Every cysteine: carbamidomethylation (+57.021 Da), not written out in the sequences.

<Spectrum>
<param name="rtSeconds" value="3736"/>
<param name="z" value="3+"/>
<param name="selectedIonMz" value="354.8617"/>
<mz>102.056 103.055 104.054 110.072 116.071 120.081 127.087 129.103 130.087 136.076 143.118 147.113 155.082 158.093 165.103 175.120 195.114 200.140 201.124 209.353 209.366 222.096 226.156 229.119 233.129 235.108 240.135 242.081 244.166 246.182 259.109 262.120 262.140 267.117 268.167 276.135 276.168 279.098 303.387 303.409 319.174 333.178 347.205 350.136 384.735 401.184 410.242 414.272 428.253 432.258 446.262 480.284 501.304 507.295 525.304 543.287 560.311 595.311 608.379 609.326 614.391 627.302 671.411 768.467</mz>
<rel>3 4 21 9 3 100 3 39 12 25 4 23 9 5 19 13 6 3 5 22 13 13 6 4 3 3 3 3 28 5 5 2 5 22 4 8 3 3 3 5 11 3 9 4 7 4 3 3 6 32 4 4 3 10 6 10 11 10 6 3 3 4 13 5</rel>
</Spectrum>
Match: MYPGIKEPK (prob. 0.99)
PTMs: none
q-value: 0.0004
Order not shown by the fragments: M1-Y2, K6-E7
Assignments: 102.056: E immonium; 104.054: M immonium; 129.103: y1-H2O; 130.087: y1-NH3; 136.076: Y immonium; 147.113: y1; 226.156: y2-H2O; 244.166: y2; 267.117: a2; 268.167: internal PGI; 384.735: y7^2; 428.253: internal GIKE; 501.304: y4; 525.304: internal PGIKE; 614.391: y5; 671.411: y6; 768.467: y7

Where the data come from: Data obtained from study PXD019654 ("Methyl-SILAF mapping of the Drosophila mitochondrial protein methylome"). The biological material was derived from Drosophila melanogaster. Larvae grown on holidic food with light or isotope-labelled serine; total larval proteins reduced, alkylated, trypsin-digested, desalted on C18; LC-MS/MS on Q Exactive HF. The protease used was trypsin. Fragmentation type: HCD.